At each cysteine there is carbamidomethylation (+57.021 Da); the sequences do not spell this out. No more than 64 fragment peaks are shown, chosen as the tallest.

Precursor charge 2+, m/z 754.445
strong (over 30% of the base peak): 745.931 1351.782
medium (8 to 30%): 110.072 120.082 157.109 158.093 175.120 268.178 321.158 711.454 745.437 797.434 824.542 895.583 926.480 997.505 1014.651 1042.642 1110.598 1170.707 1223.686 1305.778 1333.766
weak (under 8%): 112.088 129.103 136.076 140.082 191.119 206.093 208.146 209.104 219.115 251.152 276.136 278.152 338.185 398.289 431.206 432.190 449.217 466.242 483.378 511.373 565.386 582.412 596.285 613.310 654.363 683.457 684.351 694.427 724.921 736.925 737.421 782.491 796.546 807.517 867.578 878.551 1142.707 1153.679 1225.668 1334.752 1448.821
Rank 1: RKLIAEIAFQYR
Probability correct: 99%
Bond coverage: 11 of 11 | Protein match: Tyrosine 3-monooxygenase (TH, P07101)
Interpreted peaks:
112.088: Imm-R-NH3
120.082: Imm-F
136.076: Imm-Y
157.109: y1-H2O
158.093: y1-NH3
175.120: y1
191.119: internal AF-CO
219.115: internal AF
268.178: b2-NH3
276.136: internal FQ
321.158: y2-NH3
338.185: y2
398.289: b3
449.217: y3-NH3
466.242: y3
483.378: a4
511.373: b4
565.386: b5-NH3
582.412: b5
596.285: y4-NH3
613.310: y4
683.457: a6
684.351: y5
694.427: b6-NH3
711.454: b6
745.437: p-H2O^2
745.931: p-NH3^2
796.546: a7
797.434: y6
807.517: b7-NH3
824.542: b7
867.578: a8
878.551: b8-NH3
895.583: b8
926.480: y7
997.505: y8
1014.651: a9
1042.642: b9
1110.598: y9
1142.707: a10
1153.679: b10-NH3
1170.707: b10
1223.686: y10
1305.778: a11
1333.766: b11
1334.752: y11-NH3
1351.782: y11

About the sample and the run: The sample is from Homo sapiens. The digesting enzyme was trypsin. The method of fragmentation was HCD.